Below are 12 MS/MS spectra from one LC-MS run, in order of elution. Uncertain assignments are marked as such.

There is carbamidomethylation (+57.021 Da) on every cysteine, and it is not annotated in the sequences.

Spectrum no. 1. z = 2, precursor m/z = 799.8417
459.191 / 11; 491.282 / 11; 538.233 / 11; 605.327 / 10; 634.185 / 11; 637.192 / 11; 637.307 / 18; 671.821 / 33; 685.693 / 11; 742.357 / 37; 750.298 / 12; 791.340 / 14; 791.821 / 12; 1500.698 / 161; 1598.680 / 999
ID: ASS(ph)HSSQTQGGGSVTK (prob. 0.70); ASSHS(ph)SQTQGGGSVTK (prob. 0.05); AS(ph)SHSSQTQGGGSVTK (prob. 0.05); ASSHSS(ph)QTQGGGSVTK (prob. 0.05)
The peaks do not settle the modification site.
Protein match: Prelamin-A/C (LMNA, P02545)
Protein positions: 402-417
Organism: Homo sapiens
Interpreted peaks for the leading candidate:
mz,ion
491.282,y5
605.327,y7
637.192,b6
637.307,y13(2+)
671.821,y14-H3PO4(2+)
791.340,p-NH3(2+)
1598.680,p

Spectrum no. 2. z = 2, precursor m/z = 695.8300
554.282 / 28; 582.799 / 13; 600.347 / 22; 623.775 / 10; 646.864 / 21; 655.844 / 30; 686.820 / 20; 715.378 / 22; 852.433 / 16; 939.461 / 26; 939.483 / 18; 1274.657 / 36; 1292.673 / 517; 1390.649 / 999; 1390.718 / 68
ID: KGS(ph)VSHDTVQPR (prob. 0.85)
Modifications: phosphorylation on S3
Mass error: +3.8 ppm
Protein match: RalBP1-associated Eps domain-containing protein 1 (REPS1, Q96D71)
Protein positions: 141-152
Organism: Homo sapiens
Interpreted peaks:
mz,ion
554.282,y10-H3PO4(2+)
582.799,y11-H3PO4(2+)
600.347,y5
686.820,p-H2O(2+)
715.378,y6
852.433,y7
939.461,y8
1390.649,p

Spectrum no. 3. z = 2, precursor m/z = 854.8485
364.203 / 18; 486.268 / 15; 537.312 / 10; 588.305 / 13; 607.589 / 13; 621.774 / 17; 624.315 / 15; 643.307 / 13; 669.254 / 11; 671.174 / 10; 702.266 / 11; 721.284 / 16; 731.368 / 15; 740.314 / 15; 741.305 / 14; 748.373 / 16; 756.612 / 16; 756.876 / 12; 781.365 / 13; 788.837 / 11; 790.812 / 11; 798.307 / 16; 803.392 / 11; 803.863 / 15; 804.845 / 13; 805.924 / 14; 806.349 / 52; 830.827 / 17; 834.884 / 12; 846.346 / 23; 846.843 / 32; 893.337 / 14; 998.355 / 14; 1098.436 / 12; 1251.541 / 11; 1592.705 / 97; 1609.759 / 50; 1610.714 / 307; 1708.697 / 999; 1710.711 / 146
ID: LHQSASSS(ph)TSSLS(ph)TR (prob. 0.10); LHQSASSSTS(ph)SLS(ph)TR (prob. 0.05); LHQSASSS(ph)TSS(ph)LSTR (prob. 0.05); LHQSASSSTSS(ph)LS(ph)TR (prob. 0.05)
The peaks do not settle the modification site.
Interpreted peaks for the leading candidate:
mz,ion
624.315,b6
798.307,y14(2+)
846.346,p-NH3(2+)
846.843,p-NH3(2+) 13C
998.355,y8
1708.697,p

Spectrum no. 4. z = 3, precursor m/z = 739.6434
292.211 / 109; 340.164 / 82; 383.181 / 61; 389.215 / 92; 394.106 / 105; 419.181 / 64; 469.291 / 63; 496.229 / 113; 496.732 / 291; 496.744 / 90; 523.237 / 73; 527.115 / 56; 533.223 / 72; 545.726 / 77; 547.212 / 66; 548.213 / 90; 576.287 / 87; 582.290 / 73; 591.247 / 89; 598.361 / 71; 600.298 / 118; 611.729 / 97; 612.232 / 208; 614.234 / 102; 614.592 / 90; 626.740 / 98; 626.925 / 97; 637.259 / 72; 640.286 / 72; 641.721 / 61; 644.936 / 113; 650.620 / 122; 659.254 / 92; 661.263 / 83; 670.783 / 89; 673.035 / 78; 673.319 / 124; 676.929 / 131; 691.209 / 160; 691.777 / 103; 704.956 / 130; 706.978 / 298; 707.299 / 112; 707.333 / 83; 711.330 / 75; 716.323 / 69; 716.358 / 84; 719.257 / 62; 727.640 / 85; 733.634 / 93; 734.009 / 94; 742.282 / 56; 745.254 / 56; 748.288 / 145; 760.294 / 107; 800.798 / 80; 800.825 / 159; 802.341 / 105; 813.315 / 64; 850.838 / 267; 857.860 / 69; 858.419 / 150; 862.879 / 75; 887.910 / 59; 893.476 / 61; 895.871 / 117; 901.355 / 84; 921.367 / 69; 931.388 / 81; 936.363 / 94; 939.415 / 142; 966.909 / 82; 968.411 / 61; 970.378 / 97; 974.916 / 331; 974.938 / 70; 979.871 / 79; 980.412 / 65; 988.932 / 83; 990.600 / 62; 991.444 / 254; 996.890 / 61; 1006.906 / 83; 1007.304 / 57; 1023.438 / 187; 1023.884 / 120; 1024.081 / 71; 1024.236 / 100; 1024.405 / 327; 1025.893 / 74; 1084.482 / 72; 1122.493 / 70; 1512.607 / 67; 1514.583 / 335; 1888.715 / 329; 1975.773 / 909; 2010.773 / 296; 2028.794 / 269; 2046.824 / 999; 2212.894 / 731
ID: AVASSTTSNEDES(ph)PGQTYHR (prob. 0.85)
Modifications: phosphorylation on S13
Mass error: +2.9 ppm
Protein match: Transcriptional activator GLI3 (GLI3, P10071)
Protein positions: 33-52
Organism: Homo sapiens
Interpreted peaks:
mz,ion
576.287,y4
600.298,b7-H2O
626.740,y10-NH3(2+)
706.978,p-H3PO4(3+)
733.634,p-H2O(3+)
748.288,y12-NH3(2+)
850.838,y14(2+)
858.419,y7
895.871,y16-H3PO4(2+)
901.355,y15(2+)
931.388,b10-NH3
936.363,y16-NH3(2+)
939.415,y17-H3PO4(2+)
974.916,y18-H3PO4(2+)
979.871,y17-NH3(2+)
1888.715,y16
1975.773,y17
2028.794,y18-H2O
2046.824,y18

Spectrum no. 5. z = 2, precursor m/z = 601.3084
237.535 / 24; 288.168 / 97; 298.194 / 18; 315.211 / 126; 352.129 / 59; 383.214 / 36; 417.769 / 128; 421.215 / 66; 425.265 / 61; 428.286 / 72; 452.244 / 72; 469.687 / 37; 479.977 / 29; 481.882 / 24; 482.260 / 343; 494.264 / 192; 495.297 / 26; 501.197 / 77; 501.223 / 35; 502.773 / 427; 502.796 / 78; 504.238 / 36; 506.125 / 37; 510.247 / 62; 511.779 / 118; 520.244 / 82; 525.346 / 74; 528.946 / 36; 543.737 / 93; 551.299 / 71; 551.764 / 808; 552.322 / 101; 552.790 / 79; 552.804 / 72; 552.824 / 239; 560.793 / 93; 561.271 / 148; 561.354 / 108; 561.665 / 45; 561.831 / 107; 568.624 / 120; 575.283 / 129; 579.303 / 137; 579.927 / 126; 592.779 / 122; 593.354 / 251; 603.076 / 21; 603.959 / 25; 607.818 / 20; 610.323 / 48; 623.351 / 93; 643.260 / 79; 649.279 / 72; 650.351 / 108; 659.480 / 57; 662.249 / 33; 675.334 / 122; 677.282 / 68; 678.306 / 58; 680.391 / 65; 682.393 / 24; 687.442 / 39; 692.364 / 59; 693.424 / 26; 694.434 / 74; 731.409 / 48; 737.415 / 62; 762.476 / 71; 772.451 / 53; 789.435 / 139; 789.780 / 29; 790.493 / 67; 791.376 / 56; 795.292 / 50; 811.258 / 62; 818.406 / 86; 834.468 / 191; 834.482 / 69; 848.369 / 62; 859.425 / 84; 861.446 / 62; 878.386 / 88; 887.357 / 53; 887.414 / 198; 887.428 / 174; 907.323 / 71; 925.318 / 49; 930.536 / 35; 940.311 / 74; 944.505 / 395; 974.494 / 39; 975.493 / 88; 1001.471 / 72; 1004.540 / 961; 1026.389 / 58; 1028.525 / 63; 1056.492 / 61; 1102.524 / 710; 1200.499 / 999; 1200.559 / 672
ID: ARGGS(ph)PAPLPAK (prob. 0.90)
Modifications: phosphorylation on S5
Mass error: +0.5 ppm
Protein match: BRD4-interacting chromatin-remodeling complex-associated protein (BICRA, Q9NZM4)
Protein positions: 1409-1420
Organism: Homo sapiens
Interpreted peaks:
mz,ion
428.286,y4
525.346,y5
552.322,p-H3PO4(2+)
579.303,b7-H3PO4
649.279,a7
677.282,b7
693.424,y7
789.435,b9-H3PO4
859.425,a9
887.414,b9

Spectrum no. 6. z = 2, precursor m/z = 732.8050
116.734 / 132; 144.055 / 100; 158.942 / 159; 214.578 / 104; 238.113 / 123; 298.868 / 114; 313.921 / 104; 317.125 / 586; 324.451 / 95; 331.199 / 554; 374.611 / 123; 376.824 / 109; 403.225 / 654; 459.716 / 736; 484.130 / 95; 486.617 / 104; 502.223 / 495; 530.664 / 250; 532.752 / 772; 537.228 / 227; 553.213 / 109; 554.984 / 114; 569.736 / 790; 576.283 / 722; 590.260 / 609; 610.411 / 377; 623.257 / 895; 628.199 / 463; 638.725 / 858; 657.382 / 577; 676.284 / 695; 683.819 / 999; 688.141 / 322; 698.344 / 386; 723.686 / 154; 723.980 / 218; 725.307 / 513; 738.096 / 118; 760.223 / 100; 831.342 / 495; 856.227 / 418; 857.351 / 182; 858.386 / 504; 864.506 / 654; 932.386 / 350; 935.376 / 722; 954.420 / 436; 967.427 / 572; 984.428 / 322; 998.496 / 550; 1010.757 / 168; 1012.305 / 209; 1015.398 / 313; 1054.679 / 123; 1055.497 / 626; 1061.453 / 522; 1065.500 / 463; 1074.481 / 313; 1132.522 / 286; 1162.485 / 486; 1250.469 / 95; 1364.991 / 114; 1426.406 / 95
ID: NSTFSAS(ph)GETVER (prob. 0.70); NSTFS(ph)ASGETVER (prob. 0.10); NSTFSASGET(ph)VER (prob. 0.05)
The peaks do not settle the modification site.
Protein match: Serine/threonine-protein kinase WNK3 (WNK3, Q9BYP7)
Protein positions: 43-55
Organism: Homo sapiens
Interpreted peaks for the leading candidate:
mz,ion
403.225,y3
532.752,y10-H3PO4(2+)
537.228,b5
590.260,b6-H2O
623.257,y11-H2O(2+)
683.819,p-H3PO4(2+)
857.351,y7
1015.398,y9
1162.485,y10

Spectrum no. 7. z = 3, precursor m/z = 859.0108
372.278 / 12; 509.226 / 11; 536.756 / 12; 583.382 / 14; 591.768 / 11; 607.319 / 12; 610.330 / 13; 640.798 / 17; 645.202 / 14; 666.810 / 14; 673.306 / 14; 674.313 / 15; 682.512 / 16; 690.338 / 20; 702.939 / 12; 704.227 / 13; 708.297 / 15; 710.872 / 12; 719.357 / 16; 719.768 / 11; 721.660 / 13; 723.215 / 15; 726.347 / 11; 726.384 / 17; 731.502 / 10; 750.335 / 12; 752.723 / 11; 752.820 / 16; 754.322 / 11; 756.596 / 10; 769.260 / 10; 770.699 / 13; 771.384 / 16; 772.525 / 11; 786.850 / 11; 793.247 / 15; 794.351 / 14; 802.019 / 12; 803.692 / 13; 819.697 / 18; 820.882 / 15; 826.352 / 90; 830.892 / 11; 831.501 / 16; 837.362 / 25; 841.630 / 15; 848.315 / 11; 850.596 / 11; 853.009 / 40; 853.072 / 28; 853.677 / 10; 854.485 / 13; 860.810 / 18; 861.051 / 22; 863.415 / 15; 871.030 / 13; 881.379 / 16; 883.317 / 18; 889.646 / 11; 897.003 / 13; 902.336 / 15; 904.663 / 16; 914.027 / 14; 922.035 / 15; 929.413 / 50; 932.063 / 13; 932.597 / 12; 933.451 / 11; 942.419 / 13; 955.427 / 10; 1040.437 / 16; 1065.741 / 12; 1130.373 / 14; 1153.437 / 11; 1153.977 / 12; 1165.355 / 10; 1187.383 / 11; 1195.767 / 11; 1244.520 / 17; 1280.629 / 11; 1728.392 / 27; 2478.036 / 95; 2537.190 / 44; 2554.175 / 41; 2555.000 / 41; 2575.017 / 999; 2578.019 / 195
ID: RLPQDHADSCVVS(ph)S(ph)DDEELSR (prob. 0.20); RLPQDHADSCVVSS(ph)DDEELS(ph)R (prob. 0.15); RLPQDHADSCVVS(ph)SDDEELS(ph)R (prob. 0.10); RLPQDHADS(ph)CVVS(ph)SDDEELSR (prob. 0.05)
The peaks do not settle the modification site.
Interpreted peaks for the leading candidate:
mz,ion
610.330,b5
769.260,y12-H2O(2+)
826.352,p-H3PO4(3+)
848.315,b14-NH3(2+)
853.009,p-H2O(3+)
933.451,b8
1153.437,y19(2+)
2575.017,p

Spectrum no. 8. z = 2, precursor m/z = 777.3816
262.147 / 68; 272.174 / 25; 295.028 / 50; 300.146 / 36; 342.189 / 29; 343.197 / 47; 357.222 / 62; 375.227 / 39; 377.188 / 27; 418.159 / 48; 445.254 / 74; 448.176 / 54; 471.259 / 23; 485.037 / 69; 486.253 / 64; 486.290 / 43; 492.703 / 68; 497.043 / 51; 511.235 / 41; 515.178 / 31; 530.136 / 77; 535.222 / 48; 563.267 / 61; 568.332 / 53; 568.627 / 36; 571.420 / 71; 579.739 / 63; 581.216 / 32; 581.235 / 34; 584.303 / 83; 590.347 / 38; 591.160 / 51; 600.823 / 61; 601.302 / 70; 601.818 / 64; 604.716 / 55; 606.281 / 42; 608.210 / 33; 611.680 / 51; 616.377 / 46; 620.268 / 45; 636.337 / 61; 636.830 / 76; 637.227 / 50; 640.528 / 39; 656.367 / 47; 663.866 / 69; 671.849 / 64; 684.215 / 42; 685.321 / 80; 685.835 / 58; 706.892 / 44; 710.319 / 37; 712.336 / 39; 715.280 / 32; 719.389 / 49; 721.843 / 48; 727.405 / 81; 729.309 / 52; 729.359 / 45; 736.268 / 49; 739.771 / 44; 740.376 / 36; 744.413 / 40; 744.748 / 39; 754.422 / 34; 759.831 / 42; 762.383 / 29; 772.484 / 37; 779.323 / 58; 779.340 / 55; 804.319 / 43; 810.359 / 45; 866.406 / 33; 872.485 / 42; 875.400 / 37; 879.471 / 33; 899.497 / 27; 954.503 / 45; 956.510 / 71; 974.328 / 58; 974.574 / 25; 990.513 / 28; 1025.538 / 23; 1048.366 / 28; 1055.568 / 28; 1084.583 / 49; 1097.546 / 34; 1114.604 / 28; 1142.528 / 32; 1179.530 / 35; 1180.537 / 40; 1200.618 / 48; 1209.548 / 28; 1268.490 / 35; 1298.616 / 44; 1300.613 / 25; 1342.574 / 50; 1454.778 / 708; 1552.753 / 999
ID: LAASAS(ph)TQQLQEVK (prob. 0.85); LAAS(ph)ASTQQLQEVK (prob. 0.10)
The peaks do not settle the modification site.
Modifications: phosphorylation on S6
Mass error: -0.7 ppm
Protein match: Kinesin-like protein KIF20A (KIF20A, O95235)
Protein positions: 680-693
Organism: Homo sapiens
Interpreted peaks for the leading candidate:
mz,ion
343.197,b4
375.227,y3
486.253,y4-NH3
581.235,b6
584.303,b7-H3PO4
600.823,y11-H3PO4(2+)
606.281,y10(2+)
616.377,y5
636.337,y12-H3PO4(2+)
671.849,y13-H3PO4(2+)
685.321,y12(2+)
712.336,y13-NH3(2+)
727.405,y6-NH3
744.413,y6
872.485,y7
956.510,y8-NH3
1179.530,b11
1180.537,b11 13C
1200.618,y11-H3PO4
1298.616,y11

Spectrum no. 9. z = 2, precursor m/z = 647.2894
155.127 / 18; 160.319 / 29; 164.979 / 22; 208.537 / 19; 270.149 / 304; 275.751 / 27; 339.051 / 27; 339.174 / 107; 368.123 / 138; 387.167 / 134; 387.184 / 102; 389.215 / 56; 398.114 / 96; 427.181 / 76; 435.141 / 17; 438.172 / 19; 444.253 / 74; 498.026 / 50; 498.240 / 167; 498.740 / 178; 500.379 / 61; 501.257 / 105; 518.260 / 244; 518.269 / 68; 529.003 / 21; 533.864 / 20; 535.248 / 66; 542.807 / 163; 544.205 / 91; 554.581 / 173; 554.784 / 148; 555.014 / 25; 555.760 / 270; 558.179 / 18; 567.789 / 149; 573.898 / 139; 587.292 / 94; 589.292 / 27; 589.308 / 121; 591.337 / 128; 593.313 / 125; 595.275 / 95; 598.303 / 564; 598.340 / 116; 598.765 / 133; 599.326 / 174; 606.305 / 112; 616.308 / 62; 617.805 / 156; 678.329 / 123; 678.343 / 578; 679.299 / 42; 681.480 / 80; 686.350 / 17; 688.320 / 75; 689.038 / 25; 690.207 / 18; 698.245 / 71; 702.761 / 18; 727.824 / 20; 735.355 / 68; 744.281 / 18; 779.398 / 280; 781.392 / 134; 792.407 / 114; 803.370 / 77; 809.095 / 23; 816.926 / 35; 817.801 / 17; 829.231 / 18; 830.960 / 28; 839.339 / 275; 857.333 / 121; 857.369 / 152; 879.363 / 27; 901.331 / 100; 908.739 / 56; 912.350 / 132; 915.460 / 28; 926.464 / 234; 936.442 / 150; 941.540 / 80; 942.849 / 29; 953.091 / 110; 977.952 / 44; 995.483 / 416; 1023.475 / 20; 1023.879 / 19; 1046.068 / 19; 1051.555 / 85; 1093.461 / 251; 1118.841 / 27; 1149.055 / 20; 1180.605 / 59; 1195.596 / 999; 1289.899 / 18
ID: SIS(ph)FTSESISR (prob. 0.99)
Modifications: phosphorylation on S3
Mass error: -0.6 ppm
Protein match: Protein Aster-C (GRAMD1C, Q8IYS0)
Protein positions: 239-249
Organism: Homo sapiens
Interpreted peaks:
mz,ion
270.149,b3-H3PO4
368.123,b3
444.253,y4-H2O
498.240,y9-H3PO4(2+)
498.740,y9-H3PO4(2+) 13C
518.260,b5-H3PO4
554.784,y10-H3PO4(2+)
598.303,p-H3PO4(2+)
678.343,y6
779.398,y7
901.331,b8-H2O
926.464,y8
995.483,y9-H3PO4
1093.461,y9

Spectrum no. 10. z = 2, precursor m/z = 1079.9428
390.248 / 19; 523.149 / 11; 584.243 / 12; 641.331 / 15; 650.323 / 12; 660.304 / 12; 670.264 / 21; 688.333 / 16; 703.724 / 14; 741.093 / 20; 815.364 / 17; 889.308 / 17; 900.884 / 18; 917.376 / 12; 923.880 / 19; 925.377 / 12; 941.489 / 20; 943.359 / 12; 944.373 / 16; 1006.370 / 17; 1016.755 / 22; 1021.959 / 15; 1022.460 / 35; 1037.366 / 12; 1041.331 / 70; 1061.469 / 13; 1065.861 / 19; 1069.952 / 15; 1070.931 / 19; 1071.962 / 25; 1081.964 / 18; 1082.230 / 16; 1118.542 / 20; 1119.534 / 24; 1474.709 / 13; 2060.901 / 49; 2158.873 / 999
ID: GESSASS(ph)PEEPEEITCLEK (prob. 0.45); GESSAS(ph)SPEEPEEITCLEK (prob. 0.10)
The peaks do not settle the modification site.
Interpreted peaks for the leading candidate:
mz,ion
650.323,y5
815.364,y14-H3PO4(2+)
943.359,b10-H3PO4
1041.331,b10
1070.931,p-H2O(2+)
1118.542,y9
2158.873,p

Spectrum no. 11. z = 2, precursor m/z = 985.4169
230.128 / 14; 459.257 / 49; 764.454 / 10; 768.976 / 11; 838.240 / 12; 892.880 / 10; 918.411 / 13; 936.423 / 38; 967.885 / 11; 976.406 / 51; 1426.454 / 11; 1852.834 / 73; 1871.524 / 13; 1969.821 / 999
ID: WGLGLDDEGSS(ph)QGEPQSK (prob. 0.30); WGLGLDDEGS(ph)SQGEPQSK (prob. 0.30)
The peaks do not settle the modification site.
Interpreted peaks for the leading candidate:
mz,ion
459.257,y4
936.423,p-H3PO4(2+)
976.406,p-H2O(2+)
1969.821,p

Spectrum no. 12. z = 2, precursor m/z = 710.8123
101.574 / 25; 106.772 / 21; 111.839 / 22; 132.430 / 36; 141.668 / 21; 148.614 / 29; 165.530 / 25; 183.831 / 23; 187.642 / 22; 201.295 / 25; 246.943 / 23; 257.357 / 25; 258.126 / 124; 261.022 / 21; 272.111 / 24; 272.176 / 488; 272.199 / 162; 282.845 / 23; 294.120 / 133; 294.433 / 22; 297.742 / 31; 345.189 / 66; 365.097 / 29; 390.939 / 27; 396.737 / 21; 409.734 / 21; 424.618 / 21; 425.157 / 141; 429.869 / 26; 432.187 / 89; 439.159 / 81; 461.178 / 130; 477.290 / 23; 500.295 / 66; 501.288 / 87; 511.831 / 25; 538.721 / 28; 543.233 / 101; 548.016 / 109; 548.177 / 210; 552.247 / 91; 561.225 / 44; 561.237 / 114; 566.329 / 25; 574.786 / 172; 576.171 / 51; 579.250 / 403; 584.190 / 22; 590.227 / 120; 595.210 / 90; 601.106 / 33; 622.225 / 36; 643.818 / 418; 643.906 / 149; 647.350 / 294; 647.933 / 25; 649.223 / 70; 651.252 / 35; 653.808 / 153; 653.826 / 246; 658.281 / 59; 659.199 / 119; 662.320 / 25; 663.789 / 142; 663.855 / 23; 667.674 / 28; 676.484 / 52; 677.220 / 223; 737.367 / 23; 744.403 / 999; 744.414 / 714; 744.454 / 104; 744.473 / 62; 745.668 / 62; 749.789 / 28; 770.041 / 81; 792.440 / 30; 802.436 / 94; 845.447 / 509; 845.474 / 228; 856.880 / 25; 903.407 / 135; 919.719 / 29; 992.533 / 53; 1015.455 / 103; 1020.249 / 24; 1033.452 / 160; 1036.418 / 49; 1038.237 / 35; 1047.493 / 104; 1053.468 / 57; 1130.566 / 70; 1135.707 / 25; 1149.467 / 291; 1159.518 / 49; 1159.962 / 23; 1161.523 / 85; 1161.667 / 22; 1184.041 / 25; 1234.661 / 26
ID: SSSS(ph)FTPFIDPR (prob. 0.95)
Modifications: phosphorylation on S4
Mass error: +2.0 ppm
Protein match: Mitogen-activated protein kinase kinase kinase kinase 4 (MAP4K4, O95819)
Protein positions: 852-863
Organism: Homo sapiens
Interpreted peaks:
mz,ion
272.176,y2
548.177,a5
574.786,y10-H3PO4(2+)
576.171,b5
579.250,b6-H3PO4
647.350,y5
649.223,a6
658.281,y11-H2O(2+)
659.199,b6-H2O
677.220,b6
744.403,y6
845.447,y7
992.533,y8
1149.467,b10
1159.518,y9

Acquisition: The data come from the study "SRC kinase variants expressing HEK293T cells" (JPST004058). Sample origin: Homo sapiens. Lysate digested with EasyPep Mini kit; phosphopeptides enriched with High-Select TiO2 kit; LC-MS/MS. The protease used was trypsin.